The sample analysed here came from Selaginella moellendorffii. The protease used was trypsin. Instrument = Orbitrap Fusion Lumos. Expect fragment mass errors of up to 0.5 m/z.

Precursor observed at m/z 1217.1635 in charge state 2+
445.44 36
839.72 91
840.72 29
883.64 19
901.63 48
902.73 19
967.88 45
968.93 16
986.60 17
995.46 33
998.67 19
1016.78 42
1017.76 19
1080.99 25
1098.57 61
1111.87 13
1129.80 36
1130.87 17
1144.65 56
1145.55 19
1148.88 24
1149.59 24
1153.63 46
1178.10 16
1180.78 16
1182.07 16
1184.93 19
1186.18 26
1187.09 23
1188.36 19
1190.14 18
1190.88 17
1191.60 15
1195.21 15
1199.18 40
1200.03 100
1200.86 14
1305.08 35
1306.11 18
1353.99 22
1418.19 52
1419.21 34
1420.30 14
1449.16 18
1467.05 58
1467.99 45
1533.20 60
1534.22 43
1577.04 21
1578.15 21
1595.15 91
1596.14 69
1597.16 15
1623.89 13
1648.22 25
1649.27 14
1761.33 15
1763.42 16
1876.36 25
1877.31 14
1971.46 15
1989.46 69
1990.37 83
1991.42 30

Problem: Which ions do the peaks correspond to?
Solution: y4 445.44; y8 839.72; y9 +K 967.88; y10 +L 1080.99; y12 +SH 1305.08; y13 +I 1418.19; y14 +D 1533.20; y15 +D 1648.22; y16 +L 1761.33; y20^2+ 1098.57; y21^2+ +T 1148.88; b8 901.63; b9 +D 1016.78; b10 +I 1129.80; b12 +SH 1353.99; b13 +L 1467.05; b14 +K 1595.15; b17 +PAL 1876.36; b18 +L 1989.46; b18^2+ 995.46; b8-H2O 883.64; b9-H2O 998.67; b10-H2O 1111.87; b14-H2O 1577.04; y8 iso1 840.72; b8 iso1 902.73; y9 iso1 968.93; b9 iso1 1017.76; b10 iso1 1130.87; y12 iso1 1306.11; y13 iso1 1419.21; b13 iso1 1467.99; y14 iso1 1534.22; b14-H2O iso1 1578.15; b14 iso1 1596.14; y15 iso1 1649.27; b17 iso1 1877.31; b18 iso1 1990.37

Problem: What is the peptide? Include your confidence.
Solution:
1. HTGYTLLDDISHLKPALLPSNK, very strong

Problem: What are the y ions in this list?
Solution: y4, y8, y9, y10, y12, y13, y14, y15, y16, y20 and y21.

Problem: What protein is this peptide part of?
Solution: long-chain-alcohol oxidase (SELMODRAFT_116855, D8SH84), residues 113 to 134 (other genes whose proteins hold it: 2).